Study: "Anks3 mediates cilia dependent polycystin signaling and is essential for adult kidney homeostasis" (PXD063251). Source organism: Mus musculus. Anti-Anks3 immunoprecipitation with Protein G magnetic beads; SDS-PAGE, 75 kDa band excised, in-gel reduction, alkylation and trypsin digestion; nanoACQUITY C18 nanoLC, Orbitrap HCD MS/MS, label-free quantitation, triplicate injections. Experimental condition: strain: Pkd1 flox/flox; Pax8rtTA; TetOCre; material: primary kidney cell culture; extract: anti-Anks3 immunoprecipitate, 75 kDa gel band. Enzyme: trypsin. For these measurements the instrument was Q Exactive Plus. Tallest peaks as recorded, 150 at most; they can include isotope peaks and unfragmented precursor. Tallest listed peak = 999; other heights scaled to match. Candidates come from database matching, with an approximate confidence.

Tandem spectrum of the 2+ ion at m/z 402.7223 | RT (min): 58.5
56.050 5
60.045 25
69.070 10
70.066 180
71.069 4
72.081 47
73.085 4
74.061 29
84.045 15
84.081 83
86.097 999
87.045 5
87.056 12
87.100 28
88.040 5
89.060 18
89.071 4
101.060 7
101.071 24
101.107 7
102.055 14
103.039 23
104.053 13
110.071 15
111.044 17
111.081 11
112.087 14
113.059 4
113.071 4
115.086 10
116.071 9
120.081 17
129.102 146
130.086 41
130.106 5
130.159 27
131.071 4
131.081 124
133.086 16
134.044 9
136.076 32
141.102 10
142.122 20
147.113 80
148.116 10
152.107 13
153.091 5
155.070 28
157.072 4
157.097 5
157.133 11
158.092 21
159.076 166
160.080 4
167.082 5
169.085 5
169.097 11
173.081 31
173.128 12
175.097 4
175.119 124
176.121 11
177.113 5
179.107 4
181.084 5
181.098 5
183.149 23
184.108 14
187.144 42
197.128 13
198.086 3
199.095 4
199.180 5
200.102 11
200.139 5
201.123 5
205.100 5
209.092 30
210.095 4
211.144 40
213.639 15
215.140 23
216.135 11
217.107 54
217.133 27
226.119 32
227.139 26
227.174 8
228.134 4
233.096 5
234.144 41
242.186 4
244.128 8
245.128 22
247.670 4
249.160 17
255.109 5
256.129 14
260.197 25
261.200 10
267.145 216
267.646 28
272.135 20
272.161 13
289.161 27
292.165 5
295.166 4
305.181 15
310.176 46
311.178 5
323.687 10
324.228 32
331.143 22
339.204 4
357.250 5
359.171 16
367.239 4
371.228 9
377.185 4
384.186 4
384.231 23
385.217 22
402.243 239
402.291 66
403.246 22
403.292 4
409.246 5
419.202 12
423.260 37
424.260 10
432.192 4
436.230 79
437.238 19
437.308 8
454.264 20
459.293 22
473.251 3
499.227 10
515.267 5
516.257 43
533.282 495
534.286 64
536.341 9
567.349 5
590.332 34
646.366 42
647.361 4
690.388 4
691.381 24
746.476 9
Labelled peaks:
m/z 175.119: y1 +R
m/z 289.161: y2 +N
m/z 436.230: y3 +F
m/z 533.282: y4 +P
m/z 267.145: y4^2
m/z 646.366: y5 +L
m/z 323.687: y5^2
m/z 159.076: b2 +SA
m/z 272.161: b3 +L
m/z 158.092: y1-NH3
m/z 272.135: y2-NH3
m/z 419.202: y3-NH3
m/z 516.257: y4-NH3
m/z 60.045: a1
m/z 131.081: a2
m/z 183.149: int(LP-CO)
m/z 211.144: int(LP)
m/z 217.133: int(PF-CO)
m/z 245.128: int(PF)
m/z 359.171: int(PFN)
m/z 70.066: immonium P
m/z 86.097: immonium L/I
m/z 87.056: immonium N
m/z 112.087: immonium R-NH3
m/z 120.081: immonium F
m/z 71.069: immonium P iso1
m/z 87.100: immonium L/I iso1
m/z 160.080: b2 iso1
m/z 176.121: y1 iso1
m/z 267.646: y4^2 iso1
m/z 437.238: y3 iso1
m/z 534.286: y4 iso1
Peptide candidates: {"SALPFNR": 0.98}
Modifications: none; Monoisotopic mass: 803.4290 Da; Precursor mass error: +1.3 ppm; Matched intensity: 58%; Bonds covered: 5 of 6; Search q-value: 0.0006; Protein match: LIM domain only 7 (Lmo7, A0AAQ4VMW3); Protein's organism: Mus musculus; Observed mass: 803.430 Da; Order not fixed by the main ion series: S1-A2